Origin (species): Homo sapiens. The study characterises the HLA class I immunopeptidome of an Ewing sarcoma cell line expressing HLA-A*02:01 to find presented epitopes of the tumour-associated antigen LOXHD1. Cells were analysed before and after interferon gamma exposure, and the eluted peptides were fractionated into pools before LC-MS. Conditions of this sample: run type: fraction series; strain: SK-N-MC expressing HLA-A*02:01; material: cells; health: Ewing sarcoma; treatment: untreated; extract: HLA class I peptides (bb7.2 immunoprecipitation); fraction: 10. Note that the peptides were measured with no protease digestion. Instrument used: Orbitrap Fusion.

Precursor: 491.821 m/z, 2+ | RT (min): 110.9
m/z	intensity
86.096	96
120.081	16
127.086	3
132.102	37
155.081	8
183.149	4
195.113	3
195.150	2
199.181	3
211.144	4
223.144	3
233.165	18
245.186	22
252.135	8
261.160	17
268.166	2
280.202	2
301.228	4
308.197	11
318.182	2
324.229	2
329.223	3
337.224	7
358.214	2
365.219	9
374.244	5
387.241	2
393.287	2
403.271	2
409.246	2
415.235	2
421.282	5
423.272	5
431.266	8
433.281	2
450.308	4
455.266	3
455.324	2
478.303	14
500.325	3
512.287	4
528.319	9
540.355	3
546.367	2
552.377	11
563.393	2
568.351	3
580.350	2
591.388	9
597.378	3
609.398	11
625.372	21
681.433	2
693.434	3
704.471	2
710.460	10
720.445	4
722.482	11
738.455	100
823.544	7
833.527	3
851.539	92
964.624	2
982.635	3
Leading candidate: FLIGPPLLI - very strong, 99%
Modifications: none | Chemical formula: C51H83N9O10 | Monoisotopic mass: 981.6263 Da | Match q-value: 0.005 | Protein: Acyl-CoA 6-desaturase (FADS2, O95864) | Order taken from the database: F1-L2
Fragment assignments: y1 132.10; y2 245.19; y4 455.32; y5 552.38; y6 609.40; y7 722.48; b2 261.16; b3 374.24; b4 431.27; b5 528.32; b6 625.37; b7 738.46; b8 851.54; b7-H2O 720.45; b8-H2O 833.53; a2 233.17; a4 403.27; a5 500.33; a6 597.38; a7 710.46; a8 823.54; precursor 982.64; int GP-CO 127.09; int GP 155.08; int PL-CO 183.15; int PP 195.11; int PL 211.14; int GPP 252.14; int IGP 268.17; int PPL 308.20; int PLL 324.23; int IGPP 365.22; int PPLL 421.28; imm L/I 86.10; imm F 120.08